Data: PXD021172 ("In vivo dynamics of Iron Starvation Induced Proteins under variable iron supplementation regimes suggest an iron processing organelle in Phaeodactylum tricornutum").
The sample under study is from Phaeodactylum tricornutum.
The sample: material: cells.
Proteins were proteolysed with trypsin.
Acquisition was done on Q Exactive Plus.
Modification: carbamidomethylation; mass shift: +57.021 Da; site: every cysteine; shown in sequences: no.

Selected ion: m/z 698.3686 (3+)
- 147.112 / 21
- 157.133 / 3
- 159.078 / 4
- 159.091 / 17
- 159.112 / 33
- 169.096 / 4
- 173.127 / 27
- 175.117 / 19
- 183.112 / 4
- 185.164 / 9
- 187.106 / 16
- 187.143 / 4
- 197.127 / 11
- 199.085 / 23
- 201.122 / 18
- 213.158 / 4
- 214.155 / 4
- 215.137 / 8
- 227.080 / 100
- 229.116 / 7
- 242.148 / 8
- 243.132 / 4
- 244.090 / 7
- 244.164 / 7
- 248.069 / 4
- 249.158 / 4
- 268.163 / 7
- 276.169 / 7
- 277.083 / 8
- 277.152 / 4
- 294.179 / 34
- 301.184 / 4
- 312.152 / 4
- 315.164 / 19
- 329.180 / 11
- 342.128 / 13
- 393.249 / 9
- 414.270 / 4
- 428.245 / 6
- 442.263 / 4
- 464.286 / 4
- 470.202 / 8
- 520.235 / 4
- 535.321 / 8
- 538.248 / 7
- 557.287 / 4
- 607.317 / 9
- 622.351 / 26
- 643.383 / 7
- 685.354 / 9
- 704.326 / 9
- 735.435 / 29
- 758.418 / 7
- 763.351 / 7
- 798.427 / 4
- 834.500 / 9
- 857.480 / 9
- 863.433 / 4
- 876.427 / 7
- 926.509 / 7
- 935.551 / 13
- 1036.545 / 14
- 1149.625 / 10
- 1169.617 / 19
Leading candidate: SVQIEM[Oxidation]PEDLTVISAAVFK (very strong)
Precursor error: +3.7 ppm | Explained intensity: 42% | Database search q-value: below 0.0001 | From protein: Acetyl-coa carboxylase (ACC1, B7G7S4) | Protein positions: 597-615 | Measured neutral mass: 2092.084 Da | Residues whose order the peaks leave open: S1-V2, P7-L10
Peak labels: 147.112: y1+, 159.112: a2+, 169.096: b2-H2O+, 187.106: b2+, 197.127: y3++, 242.148: AAV internal, 268.163: y5++, 276.169: y2-H2O+, 277.152: y2-NH3+, 294.179: y2+, 315.164: b3+, 329.180: SAAV internal, 342.128: PED internal, 393.249: y3+, 428.245: b4+, 464.286: y4+, 535.321: y5+, 557.287: b5+, 622.351: y6+, 704.326: b6+, 735.435: y7+, 834.500: y8+, 935.551: y9+